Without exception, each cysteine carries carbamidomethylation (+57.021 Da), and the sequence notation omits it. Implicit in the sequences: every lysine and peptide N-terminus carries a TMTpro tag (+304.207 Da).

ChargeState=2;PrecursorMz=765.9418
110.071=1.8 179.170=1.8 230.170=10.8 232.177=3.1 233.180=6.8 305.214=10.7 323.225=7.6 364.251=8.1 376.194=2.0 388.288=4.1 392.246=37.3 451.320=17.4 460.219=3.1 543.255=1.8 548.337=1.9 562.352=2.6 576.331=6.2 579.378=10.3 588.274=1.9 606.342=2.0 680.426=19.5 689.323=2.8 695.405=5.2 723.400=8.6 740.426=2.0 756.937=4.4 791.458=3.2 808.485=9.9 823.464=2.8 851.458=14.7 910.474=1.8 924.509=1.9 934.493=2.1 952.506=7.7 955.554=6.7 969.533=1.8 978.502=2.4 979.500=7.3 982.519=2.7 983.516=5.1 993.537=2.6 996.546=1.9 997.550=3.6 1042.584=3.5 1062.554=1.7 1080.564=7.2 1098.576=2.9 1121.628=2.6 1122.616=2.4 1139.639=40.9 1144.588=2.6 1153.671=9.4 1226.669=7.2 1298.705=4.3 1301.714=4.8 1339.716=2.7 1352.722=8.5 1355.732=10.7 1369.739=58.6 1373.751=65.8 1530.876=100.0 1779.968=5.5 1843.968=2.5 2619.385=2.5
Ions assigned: 305.214 whole tag, 364.251 a1, 392.246 b1, 451.320 y1, 460.219 int(PSFQ), 548.337 a3, 562.352 y2-NH3, 576.331 b3, 579.378 y2, 680.426 y3, 689.323 int(PSFQTQ), 695.405 a4, 723.400 b4, 756.937 precursor-H2O++, 791.458 y4-NH3, 808.485 y4, 823.464 a5, 851.458 b5, 924.509 a6, 934.493 b6-H2O, 952.506 b6, 955.554 y5, 1042.584 y6, 1062.554 b7-H2O, 1080.564 b7, 1121.628 y7-H2O, 1122.616 y7-NH3, 1139.639 y7, 1530.876 precursor
First choice: SPSFQTQK
Posterior probability: 0.99
Runners-up: -
Molecular formula: C56[13C]14H113N13[15N]4O20
Theoretical neutral mass: 1529.8699 Da
Matched intensity: 57%
Protein's organism: Rattus norvegicus
Measured neutral mass: 1529.869 Da

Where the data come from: Sample species: Rattus norvegicus. Conditions of this sample: material: hippocampus; time: aged (70 weeks old at start); tmt mix: ethanol gavage and water gavage rats; fraction: 9. Cleaved with trypsin. Spectra were acquired on Q Exactive HF.